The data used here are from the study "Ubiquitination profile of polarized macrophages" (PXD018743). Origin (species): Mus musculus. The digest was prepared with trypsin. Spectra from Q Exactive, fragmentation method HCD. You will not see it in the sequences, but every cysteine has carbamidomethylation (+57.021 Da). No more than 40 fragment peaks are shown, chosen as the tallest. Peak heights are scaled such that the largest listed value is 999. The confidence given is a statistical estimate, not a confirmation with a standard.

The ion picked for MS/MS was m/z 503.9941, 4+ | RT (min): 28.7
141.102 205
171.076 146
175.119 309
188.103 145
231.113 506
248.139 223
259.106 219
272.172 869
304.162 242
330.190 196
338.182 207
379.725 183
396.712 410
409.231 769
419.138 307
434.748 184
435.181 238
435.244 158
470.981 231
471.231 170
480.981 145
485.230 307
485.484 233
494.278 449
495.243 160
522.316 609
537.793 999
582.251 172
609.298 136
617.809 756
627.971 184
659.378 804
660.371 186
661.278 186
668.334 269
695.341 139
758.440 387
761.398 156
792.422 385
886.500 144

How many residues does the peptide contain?
Residues: 15.

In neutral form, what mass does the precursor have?
Take the m/z, subtract 1.00728, multiply what remains by 4, and you get 2011.947 Da.

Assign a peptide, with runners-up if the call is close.
QFCK(gg)TCSTQVHLHPR
Chance of being right: 0.99

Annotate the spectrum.
y9 2+ 537.793 | y2 272.172 | y5 659.378 | y3 409.231 | y10 2+ 617.809 | y4 522.316 | y8 2+ 494.278 | y6 758.440 | y1 175.119 | b3-NH3 419.138 | y11 2+ 668.334 | a2 248.139 | b2-NH3 259.106 | y5 2+ 330.190 | b4-NH3 661.278 | y6 2+ 379.725 | y7-NH3 2+ 435.244 | y7 886.500 | y10-NH3 2+ 609.298

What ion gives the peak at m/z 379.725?
What appears at m/z 379.725 is y6 2+, namely the last 6 residues (VHLHPR), charge 2+.

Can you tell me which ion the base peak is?
Peak m/z 537.793 -> y9 2+: the last 9 residues (STQVHLHPR), charge 2+.

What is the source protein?
Ubiquitin carboxyl-terminal hydrolase CYLD (Cyld, Q80TQ2), residues 811 to 825.